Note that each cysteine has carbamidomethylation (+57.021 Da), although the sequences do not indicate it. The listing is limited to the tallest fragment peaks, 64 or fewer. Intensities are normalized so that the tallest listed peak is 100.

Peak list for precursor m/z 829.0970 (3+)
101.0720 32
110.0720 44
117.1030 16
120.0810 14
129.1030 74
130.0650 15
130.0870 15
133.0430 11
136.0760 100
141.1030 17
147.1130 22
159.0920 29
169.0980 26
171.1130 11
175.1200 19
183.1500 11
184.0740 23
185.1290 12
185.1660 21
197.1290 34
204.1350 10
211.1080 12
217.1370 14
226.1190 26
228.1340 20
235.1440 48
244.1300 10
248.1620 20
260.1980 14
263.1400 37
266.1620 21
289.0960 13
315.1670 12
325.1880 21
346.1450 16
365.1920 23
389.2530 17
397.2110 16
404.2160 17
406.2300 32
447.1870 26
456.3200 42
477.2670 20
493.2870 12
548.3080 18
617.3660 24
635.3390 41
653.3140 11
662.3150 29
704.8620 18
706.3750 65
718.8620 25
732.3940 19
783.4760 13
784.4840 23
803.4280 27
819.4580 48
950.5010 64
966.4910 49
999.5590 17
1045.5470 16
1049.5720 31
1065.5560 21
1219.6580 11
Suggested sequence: VQHKPTWGTCAGLVMLASAASATK, probability 99%
PTMs: only the fixed ones
Precursor error: +3.0 ppm
Matched intensity: 45%
Bonds covered: 15 of 23
Protein: glutaminase (pdx-2, Q1K8F5)
Position in protein: 93-116
Fragment matches:
101.0720 32 immonium Q
110.0720 44 immonium H
117.1030 16 none
120.0810 14 none
129.1030 74 y(1)-H2O
130.0650 15 none
130.0870 15 y(1)-NH3
133.0430 11 immonium C(cam)
136.0760 100 none
141.1030 17 none
147.1130 22 y(1)
159.0920 29 immonium W
169.0980 26 none
171.1130 11 none
175.1200 19 none
183.1500 11 none
184.0740 23 none
185.1290 12 none
185.1660 21 none
197.1290 34 none
204.1350 10 none
211.1080 12 b(2)-NH3
217.1370 14 none
226.1190 26 none
228.1340 20 b(2)
235.1440 48 none
244.1300 10 none
248.1620 20 y(2)
260.1980 14 none
263.1400 37 none
266.1620 21 none
289.0960 13 internal-CAG
315.1670 12 none
325.1880 21 none
346.1450 16 none
365.1920 23 b(3)
389.2530 17 none
397.2110 16 none
404.2160 17 none
406.2300 32 y(4)
447.1870 26 none
456.3200 42 none
477.2670 20 y(5)
493.2870 12 b(4)
548.3080 18 y(6)
617.3660 24 none
635.3390 41 y(7)
653.3140 11 b(12)-H2O 2+
662.3150 29 b(12) 2+
704.8620 18 none
706.3750 65 y(8)
718.8620 25 b(13) 2+
732.3940 19 none
783.4760 13 none
784.4840 23 none
803.4280 27 none
819.4580 48 y(9)
950.5010 64 y(10)
966.4910 49 none
999.5590 17 none
1045.5470 16 none
1049.5720 31 y(11)
1065.5560 21 none
1219.6580 11 y(13)

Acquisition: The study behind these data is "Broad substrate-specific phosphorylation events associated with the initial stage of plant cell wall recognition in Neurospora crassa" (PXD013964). Sampled organism(s): Neurospora crassa. Recorded for this sample: strain: FGSC 2489; genotype: wild type; medium: Vogel's salts, pre-grown on 2% sucrose; treatment: D-xylose; dose: 2 mM; time: 2 minute. The proteins underwent trypsin digestion. Which instrument? Q Exactive.